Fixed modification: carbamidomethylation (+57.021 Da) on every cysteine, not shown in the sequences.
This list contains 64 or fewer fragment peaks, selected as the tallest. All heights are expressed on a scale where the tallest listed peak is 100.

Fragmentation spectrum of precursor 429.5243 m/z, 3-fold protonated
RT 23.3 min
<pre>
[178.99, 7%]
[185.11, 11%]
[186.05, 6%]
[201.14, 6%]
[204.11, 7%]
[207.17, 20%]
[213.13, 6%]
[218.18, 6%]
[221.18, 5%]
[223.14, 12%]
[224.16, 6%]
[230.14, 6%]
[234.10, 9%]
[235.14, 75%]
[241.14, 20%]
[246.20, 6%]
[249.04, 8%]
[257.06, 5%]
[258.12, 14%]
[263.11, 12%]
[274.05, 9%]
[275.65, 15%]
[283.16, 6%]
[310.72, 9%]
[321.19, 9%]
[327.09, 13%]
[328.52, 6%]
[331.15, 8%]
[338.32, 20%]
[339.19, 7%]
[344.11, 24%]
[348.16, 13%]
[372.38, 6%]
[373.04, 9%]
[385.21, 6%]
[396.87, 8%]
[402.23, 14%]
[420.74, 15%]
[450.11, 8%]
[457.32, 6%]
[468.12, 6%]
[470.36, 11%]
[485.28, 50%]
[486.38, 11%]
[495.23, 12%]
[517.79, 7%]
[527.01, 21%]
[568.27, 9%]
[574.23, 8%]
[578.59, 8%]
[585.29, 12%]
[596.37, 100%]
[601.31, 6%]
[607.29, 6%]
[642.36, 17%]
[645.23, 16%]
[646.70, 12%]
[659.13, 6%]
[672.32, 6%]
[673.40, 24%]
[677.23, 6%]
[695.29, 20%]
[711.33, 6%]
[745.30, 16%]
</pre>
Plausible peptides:
1. TRPDGN[+0.9840]CFYR	95%
PTMs: deamidation on N6 | Calculated monoisotopic mass: 1285.5510 Da | Precursor error: +0.1 ppm | Explained intensity: 20% | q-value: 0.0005 | Stretches of unproven order: T1-R2, P3-D4, G5-N6, Y9-R10
Identified fragments:
<pre>
[178.99, 7%] "?"
[185.11, 11%] "?"
[186.05, 6%] "?"
[201.14, 6%] "?"
[204.11, 7%] "?"
[207.17, 20%] "?"
[213.13, 6%] "?"
[218.18, 6%] "?"
[221.18, 5%] "?"
[223.14, 12%] "?"
[224.16, 6%] "?"
[230.14, 6%] "a2"
[234.10, 9%] "?"
[235.14, 75%] "?"
[241.14, 20%] "b2-NH3"
[246.20, 6%] "?"
[249.04, 8%] "?"
[257.06, 5%] "?"
[258.12, 14%] "b2"
[263.11, 12%] "?"
[274.05, 9%] "?"
[275.65, 15%] "?"
[283.16, 6%] "?"
[310.72, 9%] "?"
[321.19, 9%] "y2-NH3"
[327.09, 13%] "?"
[328.52, 6%] "?"
[331.15, 8%] "?"
[338.32, 20%] "y2"
[339.19, 7%] "?"
[344.11, 24%] "?"
[348.16, 13%] "?"
[372.38, 6%] "?"
[373.04, 9%] "?"
[385.21, 6%] "?"
[396.87, 8%] "?"
[402.23, 14%] "?"
[420.74, 15%] "?"
[450.11, 8%] "?"
[457.32, 6%] "?"
[468.12, 6%] "?"
[470.36, 11%] "b4"
[485.28, 50%] "y3"
[486.38, 11%] "y3+i"
[495.23, 12%] "?"
[517.79, 7%] "?"
[527.01, 21%] "?"
[568.27, 9%] "?"
[574.23, 8%] "?"
[578.59, 8%] "?"
[585.29, 12%] "?"
[596.37, 100%] "?"
[601.31, 6%] "?"
[607.29, 6%] "?"
[642.36, 17%] "b6"
[645.23, 16%] "y4"
[646.70, 12%] "?"
[659.13, 6%] "?"
[672.32, 6%] "?"
[673.40, 24%] "?"
[677.23, 6%] "?"
[695.29, 20%] "?"
[711.33, 6%] "?"
[745.30, 16%] "?"
</pre>

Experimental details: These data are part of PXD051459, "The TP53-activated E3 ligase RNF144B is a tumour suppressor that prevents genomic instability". The sample was taken from Mus musculus. The study asks which proteins the TP53 target E3 ubiquitin ligase RNF144B controls during suppression of transformation. Oncogene-expressing (E1A and HRas G12V) mouse embryonic fibroblasts carrying a control shRNA against Renilla luciferase or an shRNA against Rnf144b were compared by label-free steady-state proteomics in three biological replicates each. Experimental condition: material: oncogene-expressing (E1A, HRas G12V) mouse embryonic fibroblasts; genotype: Rnf144b knockdown (shRNA); medium: DMEM with 10% FBS. Enzymatic digestion was performed using trypsin. Run on Orbitrap Eclipse, fragmented with HCD. Low-resolution MS/MS; allow 0.5 m/z on fragment masses.